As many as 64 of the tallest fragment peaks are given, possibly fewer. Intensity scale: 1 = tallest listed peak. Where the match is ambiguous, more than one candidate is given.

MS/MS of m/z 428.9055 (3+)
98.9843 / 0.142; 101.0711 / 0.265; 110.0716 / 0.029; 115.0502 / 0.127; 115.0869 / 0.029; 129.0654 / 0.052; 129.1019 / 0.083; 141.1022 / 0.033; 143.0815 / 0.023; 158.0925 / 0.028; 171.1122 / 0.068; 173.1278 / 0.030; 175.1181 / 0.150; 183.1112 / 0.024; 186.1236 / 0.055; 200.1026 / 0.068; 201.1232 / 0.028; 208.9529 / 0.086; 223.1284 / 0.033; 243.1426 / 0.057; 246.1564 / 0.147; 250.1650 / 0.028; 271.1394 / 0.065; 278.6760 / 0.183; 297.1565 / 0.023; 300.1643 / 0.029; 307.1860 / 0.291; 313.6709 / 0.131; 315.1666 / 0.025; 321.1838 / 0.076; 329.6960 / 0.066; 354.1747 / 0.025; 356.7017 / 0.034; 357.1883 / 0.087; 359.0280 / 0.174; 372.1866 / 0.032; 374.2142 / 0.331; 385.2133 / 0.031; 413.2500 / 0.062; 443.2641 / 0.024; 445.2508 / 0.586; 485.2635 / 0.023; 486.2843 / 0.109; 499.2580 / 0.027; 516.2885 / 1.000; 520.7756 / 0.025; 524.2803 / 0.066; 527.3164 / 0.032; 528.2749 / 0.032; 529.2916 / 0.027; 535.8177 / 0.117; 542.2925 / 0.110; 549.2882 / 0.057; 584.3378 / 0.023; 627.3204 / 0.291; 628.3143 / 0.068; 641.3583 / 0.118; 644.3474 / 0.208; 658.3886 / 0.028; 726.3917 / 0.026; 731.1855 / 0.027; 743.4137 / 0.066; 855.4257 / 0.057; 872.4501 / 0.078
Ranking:
#1 LGK[GG]EVQAAQAR, probability 99%
Formula: C53H93N19O18
Calculated mass: 1283.6946 Da
Precursor mass error: +0.1 ppm
Share of listed intensity explained: 66%
Source protein: Apolipoprotein E (Apoe, P08226)
Position in protein: 103-113
Neutral mass: 1283.695 Da
Order not shown by the fragments: L1-G2
Fragment assignments: 101.07 (imm Q), 115.09 (internal-AA-CO), 143.08 (internal-AA), 158.09 (y1-NH3), 171.11 (b2), 175.12 (y1), 200.10 (internal-QA), 223.13 (y4++), 246.16 (y2), 271.14 (internal-QAA), 300.16 (internal-GK[GG]), 321.18 (b5++), 354.17 (internal-K[GG]E-H2O), 357.19 (y3-NH3), 372.19 (internal-K[GG]E), 374.21 (y3), 385.21 (b6++), 413.25 (b3), 445.25 (y4), 499.26 (y5-NH3), 516.29 (y5), 524.28 (b4-H2O), 528.27 (internal-GK[GG]EV), 542.29 (b4), 549.29 (y9-NH3++), 627.32 (y6-NH3), 641.36 (b5), 644.35 (y6), 726.39 (y7-NH3), 743.41 (y7), 855.43 (y8-NH3), 872.45 (y8)

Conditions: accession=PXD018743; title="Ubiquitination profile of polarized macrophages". The analysed material came from Mus musculus. Experimental condition: material: macrophages; treatment: interleukin-4; extract: K-ε-GG ubiquitin remnant peptide enrichment. Peptides were generated by digestion with trypsin. Acquired on Q Exactive with HCD.